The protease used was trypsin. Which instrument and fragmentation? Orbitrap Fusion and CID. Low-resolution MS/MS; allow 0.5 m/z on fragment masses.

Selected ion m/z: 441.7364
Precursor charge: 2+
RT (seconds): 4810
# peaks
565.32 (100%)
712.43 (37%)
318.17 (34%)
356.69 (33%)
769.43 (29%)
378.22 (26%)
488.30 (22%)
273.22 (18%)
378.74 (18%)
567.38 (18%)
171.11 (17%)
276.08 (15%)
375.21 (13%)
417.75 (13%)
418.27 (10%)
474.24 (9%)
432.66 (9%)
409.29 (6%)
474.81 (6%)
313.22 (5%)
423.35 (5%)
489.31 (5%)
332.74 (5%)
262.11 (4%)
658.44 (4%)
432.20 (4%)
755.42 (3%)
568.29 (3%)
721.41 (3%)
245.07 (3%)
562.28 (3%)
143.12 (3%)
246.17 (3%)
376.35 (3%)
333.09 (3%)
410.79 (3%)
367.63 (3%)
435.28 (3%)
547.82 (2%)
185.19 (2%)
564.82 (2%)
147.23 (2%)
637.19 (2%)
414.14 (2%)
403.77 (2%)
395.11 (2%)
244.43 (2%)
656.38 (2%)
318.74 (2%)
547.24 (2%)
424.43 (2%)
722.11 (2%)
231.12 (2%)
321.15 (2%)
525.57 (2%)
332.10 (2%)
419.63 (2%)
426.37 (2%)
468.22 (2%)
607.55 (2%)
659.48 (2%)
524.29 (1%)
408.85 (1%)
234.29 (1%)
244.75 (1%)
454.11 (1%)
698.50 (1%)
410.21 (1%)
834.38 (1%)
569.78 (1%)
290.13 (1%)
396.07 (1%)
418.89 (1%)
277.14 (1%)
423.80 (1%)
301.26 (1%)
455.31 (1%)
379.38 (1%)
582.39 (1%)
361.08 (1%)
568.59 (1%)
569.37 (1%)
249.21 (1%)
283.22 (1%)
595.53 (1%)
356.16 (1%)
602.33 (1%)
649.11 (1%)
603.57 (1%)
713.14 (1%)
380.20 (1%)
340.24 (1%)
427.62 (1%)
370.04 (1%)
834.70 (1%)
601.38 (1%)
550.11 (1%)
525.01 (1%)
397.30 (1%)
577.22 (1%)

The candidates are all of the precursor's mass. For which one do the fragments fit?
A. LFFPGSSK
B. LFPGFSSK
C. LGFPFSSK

LGFPFSSK, candidate C. Matched b and y ions by option: 8 for A, 8 for B and 13 for C.

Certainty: 99%
What each peak is:
mz,ion
147.23,y1
565.32,y5
712.43,y6
356.69,y6^2
769.43,y7
171.11,b2
318.17,b3
562.28,b5
143.12,a2
432.66,precursor-18^2